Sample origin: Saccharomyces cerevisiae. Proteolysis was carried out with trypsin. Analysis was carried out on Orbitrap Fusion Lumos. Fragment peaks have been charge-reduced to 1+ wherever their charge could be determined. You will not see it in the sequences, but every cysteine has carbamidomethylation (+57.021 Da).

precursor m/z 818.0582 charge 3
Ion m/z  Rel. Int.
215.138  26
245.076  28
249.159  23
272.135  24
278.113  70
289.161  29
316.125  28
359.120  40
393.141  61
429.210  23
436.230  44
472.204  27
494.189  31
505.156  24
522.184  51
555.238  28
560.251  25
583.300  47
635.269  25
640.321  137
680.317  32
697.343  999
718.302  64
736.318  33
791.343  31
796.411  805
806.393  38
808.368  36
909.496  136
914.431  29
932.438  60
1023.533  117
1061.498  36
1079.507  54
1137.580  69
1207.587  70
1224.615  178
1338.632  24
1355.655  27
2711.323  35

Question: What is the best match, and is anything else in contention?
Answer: YNDELTLTFMSNNLVGGFFNR, very strong, 99%

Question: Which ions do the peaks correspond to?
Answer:
215.138: LT internal
245.076: DE internal
272.135: y(2)-NH3
278.113: b(2)
289.161: y(2)
316.125: SNN internal
359.120: NDE internal
393.141: b(3)
429.210: SNNL internal
436.230: y(3)
472.204: NDEL internal
494.189: a(4)
505.156: b(4)-NH3
522.184: b(4)
583.300: y(4)
635.269: b(5)
640.321: y(5)
680.317: y(6)-NH3
697.343: y(6)
718.302: b(6)-H2O
736.318: b(6)
796.411: y(7)
909.496: y(8)
932.438: b(8)-H2O
1023.533: y(9)
1079.507: b(9)-H2O
1137.580: y(10)
1207.587: y(11)-NH3
1224.615: y(11)
1338.632: y(12)-NH3
1355.655: y(12)